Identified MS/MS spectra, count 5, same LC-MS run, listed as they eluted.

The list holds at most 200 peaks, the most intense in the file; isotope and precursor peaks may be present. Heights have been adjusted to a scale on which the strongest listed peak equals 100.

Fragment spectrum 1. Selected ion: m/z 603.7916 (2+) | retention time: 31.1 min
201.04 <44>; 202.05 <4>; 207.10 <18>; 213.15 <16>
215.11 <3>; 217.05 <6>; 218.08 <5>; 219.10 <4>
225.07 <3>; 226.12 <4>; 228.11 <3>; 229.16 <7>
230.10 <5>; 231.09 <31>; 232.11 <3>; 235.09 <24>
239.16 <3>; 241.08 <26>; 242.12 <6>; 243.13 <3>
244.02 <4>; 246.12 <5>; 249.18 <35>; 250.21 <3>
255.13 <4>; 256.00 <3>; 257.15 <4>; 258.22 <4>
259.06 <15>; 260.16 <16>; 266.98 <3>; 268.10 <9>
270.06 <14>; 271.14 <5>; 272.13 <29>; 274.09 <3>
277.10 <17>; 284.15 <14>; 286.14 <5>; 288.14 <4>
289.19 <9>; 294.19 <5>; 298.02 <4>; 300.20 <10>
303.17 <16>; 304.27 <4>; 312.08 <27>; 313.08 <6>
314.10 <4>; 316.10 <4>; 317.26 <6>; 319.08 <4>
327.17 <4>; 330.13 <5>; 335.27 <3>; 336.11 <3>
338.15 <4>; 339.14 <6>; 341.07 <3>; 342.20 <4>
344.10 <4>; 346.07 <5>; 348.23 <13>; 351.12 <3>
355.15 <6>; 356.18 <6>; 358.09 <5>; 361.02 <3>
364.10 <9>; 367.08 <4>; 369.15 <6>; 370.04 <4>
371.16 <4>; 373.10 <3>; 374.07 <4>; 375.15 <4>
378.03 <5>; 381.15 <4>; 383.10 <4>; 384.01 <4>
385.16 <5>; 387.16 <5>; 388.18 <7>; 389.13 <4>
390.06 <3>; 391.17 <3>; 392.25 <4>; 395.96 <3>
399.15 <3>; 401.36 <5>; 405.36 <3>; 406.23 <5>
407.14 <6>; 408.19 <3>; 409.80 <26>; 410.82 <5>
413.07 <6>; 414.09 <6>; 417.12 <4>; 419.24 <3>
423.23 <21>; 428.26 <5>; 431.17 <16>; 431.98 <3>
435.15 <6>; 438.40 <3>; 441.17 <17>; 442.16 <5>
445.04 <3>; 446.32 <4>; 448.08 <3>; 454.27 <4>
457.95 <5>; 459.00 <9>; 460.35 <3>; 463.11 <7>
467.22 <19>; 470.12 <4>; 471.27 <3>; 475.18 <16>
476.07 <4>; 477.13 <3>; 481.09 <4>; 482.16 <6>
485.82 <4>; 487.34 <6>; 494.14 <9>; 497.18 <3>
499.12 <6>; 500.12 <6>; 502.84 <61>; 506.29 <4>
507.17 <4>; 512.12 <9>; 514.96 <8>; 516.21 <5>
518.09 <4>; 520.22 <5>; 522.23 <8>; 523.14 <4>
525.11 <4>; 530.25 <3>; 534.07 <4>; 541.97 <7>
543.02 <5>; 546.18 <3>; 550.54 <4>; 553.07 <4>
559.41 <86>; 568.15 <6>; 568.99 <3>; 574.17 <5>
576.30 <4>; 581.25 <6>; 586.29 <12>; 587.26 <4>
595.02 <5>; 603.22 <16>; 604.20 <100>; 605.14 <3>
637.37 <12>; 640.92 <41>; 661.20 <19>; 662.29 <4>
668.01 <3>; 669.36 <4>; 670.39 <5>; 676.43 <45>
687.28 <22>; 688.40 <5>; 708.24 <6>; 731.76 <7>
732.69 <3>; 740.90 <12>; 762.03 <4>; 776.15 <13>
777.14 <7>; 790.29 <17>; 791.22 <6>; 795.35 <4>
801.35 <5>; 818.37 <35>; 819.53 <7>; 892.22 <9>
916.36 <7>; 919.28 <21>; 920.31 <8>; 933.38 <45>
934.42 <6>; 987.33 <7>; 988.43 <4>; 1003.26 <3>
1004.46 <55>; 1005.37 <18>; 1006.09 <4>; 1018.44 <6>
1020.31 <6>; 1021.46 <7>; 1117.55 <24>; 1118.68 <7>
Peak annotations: a3 260.16, b3-H2O 270.06, b3 288.14, y3 289.19, y4 388.18, b4-H2O 399.15, b4 417.12, y5 475.18, y5 M+1 476.07, b5 546.18, y6 661.20, y6 M+1 662.29, y7 790.29, y7 M+1 791.22, y8 919.28, y8 M+1 920.31
Shortlist:
  TSVEEWSVGGR (90%)
Calculated mass: 1205.5677 Da
Observed mass: 1205.569 Da

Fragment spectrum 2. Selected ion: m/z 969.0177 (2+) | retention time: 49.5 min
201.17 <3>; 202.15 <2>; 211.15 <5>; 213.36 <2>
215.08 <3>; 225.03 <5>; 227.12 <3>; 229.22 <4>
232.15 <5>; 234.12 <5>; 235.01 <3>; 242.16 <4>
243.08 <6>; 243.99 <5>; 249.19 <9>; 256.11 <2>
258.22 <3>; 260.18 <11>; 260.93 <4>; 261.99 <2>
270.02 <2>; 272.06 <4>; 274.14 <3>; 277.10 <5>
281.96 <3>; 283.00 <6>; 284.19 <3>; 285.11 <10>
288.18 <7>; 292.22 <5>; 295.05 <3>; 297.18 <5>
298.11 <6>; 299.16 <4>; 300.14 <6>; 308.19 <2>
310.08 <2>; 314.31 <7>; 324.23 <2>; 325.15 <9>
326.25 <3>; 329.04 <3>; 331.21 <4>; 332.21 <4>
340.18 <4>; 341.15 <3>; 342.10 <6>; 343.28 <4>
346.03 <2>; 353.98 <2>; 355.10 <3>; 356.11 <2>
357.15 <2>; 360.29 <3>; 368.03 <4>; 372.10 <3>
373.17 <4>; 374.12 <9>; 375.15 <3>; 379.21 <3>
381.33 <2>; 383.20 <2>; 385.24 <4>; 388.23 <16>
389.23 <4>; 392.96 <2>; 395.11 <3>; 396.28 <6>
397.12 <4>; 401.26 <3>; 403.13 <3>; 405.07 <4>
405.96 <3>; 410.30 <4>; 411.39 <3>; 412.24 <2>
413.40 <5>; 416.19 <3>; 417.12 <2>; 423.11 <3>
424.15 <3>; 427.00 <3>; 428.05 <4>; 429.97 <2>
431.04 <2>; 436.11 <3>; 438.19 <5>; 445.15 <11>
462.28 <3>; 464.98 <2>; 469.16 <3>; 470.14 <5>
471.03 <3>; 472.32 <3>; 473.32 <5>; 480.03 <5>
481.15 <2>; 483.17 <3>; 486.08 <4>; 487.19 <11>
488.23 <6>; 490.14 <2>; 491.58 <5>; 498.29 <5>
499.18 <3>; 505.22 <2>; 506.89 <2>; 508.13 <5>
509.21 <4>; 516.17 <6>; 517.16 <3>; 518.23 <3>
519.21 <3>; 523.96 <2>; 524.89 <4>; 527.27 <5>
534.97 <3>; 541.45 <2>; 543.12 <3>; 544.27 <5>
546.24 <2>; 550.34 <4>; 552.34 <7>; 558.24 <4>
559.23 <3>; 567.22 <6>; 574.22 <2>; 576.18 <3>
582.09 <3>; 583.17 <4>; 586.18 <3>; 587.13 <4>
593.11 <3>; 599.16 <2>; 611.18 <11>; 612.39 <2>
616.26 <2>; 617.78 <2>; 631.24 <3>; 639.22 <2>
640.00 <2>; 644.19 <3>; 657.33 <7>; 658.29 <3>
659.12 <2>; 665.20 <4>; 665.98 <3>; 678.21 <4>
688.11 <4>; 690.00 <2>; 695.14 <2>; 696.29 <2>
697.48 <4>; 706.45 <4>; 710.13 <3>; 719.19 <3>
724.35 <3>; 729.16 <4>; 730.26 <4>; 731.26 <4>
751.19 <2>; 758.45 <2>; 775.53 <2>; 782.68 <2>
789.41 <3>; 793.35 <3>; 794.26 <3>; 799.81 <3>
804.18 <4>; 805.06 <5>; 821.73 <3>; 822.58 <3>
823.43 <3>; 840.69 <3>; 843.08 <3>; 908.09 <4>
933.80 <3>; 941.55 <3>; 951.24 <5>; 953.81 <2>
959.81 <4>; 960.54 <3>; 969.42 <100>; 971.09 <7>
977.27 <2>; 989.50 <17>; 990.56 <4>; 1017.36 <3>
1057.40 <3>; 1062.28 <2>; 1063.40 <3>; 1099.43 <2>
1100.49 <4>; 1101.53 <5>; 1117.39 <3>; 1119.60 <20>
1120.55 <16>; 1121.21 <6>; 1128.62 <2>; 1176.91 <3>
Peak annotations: b2-NH3 243.08, y2 260.18, b3 374.12, b3 M+1 375.15, b4 445.15, b5 544.27, y4 552.34, b6 657.33, b6 M+1 658.29, y6 793.35, y8 989.50, y8 M+1 990.56
Shortlist:
  MQNAVIYQPVQIEYLK (98%)
Calculated mass: 1936.0128 Da
Observed mass: 1936.021 Da

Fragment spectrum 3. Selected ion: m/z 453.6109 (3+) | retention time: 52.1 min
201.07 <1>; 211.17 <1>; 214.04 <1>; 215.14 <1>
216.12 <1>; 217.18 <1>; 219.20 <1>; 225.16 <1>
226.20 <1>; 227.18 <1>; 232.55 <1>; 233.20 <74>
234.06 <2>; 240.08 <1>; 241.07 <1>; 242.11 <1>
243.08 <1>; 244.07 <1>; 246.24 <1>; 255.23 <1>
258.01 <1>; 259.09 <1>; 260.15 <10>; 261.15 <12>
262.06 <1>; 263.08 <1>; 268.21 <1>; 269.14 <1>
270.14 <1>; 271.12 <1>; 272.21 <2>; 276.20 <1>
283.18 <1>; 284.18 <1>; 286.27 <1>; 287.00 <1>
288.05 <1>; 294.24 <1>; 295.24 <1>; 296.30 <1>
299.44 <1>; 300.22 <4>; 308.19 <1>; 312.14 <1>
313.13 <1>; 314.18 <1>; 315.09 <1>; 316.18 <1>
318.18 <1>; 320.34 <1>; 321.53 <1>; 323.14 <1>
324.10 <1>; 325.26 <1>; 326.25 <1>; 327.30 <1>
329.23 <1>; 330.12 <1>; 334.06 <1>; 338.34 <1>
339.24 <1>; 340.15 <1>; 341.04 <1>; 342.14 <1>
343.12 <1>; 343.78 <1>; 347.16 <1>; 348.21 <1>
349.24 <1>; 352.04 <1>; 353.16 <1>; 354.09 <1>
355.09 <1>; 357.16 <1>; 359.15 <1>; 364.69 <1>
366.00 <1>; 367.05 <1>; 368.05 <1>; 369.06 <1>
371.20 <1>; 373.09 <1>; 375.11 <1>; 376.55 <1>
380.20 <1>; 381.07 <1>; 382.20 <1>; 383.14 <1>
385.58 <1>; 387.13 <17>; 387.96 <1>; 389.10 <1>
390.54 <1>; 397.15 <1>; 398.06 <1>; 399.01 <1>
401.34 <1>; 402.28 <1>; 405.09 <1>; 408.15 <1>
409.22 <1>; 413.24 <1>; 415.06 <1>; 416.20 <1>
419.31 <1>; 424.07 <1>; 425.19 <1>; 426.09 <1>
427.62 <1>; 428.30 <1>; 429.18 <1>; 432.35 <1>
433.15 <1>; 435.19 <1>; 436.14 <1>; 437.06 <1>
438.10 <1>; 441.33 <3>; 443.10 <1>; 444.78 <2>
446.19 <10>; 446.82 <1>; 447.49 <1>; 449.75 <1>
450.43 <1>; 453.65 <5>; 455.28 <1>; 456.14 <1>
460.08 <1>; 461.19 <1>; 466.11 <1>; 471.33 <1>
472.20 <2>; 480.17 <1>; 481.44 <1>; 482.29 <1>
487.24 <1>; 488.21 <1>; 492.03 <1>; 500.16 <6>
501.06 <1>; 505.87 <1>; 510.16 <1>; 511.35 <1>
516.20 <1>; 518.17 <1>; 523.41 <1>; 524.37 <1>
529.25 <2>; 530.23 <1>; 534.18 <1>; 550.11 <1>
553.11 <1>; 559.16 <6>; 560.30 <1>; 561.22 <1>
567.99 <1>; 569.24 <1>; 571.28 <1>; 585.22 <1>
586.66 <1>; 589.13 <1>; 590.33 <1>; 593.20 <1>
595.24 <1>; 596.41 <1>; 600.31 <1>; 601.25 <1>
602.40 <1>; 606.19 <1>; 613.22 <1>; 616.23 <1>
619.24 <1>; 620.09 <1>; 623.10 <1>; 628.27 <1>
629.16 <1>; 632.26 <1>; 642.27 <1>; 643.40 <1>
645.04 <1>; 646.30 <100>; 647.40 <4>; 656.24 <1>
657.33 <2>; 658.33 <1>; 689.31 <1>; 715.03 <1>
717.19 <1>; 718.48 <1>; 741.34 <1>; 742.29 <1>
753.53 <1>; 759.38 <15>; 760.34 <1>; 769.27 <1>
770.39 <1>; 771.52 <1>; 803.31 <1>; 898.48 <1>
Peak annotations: y8(3+) 300.22, y10(2+) 559.16, b7 759.38, b7 M+1 760.34
Shortlist:
  EIAFQIGLALRK (90%)
Calculated mass: 1357.8082 Da
Observed mass: 1357.811 Da

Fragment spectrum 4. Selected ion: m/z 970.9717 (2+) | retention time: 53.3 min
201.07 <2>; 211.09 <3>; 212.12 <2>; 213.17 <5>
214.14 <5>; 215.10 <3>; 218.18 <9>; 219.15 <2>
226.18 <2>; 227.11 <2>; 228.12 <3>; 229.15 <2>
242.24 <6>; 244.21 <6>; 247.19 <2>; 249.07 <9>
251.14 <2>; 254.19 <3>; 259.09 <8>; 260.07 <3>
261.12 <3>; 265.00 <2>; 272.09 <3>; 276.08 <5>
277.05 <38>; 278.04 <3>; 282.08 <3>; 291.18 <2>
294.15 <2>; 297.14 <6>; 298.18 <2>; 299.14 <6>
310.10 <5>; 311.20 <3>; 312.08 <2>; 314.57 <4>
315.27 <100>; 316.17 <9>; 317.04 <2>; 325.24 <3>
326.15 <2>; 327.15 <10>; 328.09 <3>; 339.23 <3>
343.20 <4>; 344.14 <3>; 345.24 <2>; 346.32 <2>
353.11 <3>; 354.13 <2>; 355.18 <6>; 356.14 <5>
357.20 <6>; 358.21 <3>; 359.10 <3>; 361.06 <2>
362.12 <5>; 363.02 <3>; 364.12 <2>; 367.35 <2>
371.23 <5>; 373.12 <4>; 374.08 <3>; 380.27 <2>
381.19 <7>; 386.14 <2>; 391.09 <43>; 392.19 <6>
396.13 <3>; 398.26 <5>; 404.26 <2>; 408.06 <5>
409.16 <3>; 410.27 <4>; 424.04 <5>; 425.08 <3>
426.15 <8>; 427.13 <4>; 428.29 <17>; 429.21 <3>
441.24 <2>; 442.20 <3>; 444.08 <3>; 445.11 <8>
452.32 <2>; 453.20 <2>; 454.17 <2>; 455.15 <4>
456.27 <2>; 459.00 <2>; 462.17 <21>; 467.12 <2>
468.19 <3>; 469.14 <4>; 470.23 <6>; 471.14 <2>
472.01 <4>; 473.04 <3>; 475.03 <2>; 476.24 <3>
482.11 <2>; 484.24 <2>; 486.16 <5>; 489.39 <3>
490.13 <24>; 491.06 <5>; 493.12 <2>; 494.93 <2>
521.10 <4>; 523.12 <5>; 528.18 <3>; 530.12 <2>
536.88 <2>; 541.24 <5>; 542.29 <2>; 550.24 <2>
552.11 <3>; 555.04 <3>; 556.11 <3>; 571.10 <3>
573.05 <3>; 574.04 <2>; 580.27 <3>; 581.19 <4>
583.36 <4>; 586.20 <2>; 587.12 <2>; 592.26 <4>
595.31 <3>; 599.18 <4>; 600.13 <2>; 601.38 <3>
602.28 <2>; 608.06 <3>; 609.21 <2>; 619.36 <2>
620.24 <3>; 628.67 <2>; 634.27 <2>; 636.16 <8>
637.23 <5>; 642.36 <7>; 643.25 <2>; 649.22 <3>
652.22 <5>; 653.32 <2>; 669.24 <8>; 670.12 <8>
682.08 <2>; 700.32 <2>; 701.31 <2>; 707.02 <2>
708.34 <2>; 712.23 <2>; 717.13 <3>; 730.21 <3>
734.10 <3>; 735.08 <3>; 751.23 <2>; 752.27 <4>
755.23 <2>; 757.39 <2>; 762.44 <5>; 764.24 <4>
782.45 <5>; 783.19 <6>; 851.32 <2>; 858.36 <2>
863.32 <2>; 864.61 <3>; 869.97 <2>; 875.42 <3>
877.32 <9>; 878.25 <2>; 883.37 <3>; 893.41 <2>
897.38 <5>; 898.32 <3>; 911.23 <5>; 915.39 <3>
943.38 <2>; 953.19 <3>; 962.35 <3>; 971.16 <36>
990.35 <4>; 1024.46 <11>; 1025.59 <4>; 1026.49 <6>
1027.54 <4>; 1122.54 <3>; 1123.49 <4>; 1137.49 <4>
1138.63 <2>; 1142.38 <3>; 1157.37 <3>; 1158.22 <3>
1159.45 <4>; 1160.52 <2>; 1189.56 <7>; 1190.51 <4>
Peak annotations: y2 218.18, a2 249.07, b2-H2O 259.09, b2 277.05, y3 315.27, b3-H2O 373.12, b3 391.09, b3 M+1 392.19, y4 428.29, y4 M+1 429.21, a4 462.17, b4 490.13, b4 M+1 491.06, b5-NH3 620.24, y6 669.24, b6 752.27, y7 782.45, b7 915.39, b9-NH3 1142.38, b9 1159.45, b9 M+1 1160.52
Shortlist:
  M[Oxidation]ENVFDYEDIQLIPAK (99%)
Calculated mass: 1939.9237 Da
Observed mass: 1939.929 Da

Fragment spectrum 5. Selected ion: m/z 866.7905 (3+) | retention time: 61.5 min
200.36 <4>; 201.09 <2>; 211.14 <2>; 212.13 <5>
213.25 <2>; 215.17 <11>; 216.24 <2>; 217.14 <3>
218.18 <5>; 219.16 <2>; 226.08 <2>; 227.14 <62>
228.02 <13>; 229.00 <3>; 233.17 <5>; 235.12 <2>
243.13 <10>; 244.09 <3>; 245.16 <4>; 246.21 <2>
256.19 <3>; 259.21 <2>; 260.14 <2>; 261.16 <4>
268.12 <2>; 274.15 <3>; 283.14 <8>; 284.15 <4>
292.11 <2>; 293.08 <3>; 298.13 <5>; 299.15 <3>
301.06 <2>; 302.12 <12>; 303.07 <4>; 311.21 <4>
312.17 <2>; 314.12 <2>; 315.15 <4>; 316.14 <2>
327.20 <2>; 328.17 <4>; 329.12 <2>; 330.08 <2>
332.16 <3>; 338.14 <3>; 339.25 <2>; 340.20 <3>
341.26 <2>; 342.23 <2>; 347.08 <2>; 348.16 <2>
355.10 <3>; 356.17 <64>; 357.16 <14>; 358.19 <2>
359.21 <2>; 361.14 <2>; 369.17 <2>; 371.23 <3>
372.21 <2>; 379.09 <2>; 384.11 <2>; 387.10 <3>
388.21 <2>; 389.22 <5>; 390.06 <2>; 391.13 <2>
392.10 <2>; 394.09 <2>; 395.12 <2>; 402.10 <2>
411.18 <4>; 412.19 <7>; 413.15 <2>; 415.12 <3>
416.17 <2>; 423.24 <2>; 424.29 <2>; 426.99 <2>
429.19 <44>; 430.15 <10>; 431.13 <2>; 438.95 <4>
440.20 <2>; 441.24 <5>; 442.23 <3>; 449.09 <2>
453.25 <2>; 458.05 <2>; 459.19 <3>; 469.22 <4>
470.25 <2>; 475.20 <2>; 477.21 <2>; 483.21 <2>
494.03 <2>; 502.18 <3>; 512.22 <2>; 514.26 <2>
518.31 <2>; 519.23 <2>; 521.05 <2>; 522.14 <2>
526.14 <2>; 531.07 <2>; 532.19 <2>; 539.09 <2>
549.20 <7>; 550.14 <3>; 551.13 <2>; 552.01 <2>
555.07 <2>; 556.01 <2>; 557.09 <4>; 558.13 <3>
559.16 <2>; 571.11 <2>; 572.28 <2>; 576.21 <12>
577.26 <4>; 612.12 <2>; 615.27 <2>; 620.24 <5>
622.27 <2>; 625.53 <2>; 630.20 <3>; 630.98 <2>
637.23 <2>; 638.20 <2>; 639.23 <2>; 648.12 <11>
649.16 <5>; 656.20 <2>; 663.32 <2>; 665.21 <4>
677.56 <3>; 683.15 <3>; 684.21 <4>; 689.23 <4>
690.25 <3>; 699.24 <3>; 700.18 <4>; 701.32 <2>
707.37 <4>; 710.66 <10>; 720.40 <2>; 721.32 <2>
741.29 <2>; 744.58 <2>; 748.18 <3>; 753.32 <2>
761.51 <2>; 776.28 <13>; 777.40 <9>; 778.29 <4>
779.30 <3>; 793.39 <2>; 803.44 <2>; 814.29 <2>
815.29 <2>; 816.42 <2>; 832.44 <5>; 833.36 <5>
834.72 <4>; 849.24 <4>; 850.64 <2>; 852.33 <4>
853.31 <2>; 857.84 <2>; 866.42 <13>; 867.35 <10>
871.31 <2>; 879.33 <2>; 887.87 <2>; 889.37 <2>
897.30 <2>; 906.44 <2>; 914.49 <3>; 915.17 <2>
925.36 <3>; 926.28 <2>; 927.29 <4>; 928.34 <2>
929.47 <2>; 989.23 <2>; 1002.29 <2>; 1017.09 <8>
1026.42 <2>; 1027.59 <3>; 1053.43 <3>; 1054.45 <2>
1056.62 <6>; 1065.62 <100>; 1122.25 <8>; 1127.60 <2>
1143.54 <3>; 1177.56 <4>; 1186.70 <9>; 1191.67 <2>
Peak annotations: y4(2+) 215.17, y2 218.18, b2 227.14, a3 328.17, y3 332.16, b3 356.17, b3 M+1 357.16, y4 429.19, y4 M+1 430.15, b4 469.22, y5 576.21, y5 M+1 577.26, y19(3+) 710.66, y7 852.33, y7 M+1 853.31, y10 1127.60
Shortlist:
  LIEIPGFSC[Carbamidomethyl]VKPEGAFYLFPNAK selected as M+1 (90%)
Calculated mass: 2596.3400 Da
Observed mass: 2597.350 Da (M+1 peak)

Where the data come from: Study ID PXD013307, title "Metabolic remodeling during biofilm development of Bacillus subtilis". The sample derives from Bacillus subtilis subsp. subtilis NCIB 3610 = ATCC 6051 = DSM 10. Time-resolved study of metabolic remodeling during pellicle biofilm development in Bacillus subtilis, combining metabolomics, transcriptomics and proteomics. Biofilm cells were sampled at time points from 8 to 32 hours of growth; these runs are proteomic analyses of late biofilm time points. Sample conditions: strain: NCIB 3610; material: pellicle biofilm cells; time: 28 h. enzyme=trypsin. Fragmentation = HCD. Fragments were measured at unit resolution, so match them within 0.5 m/z.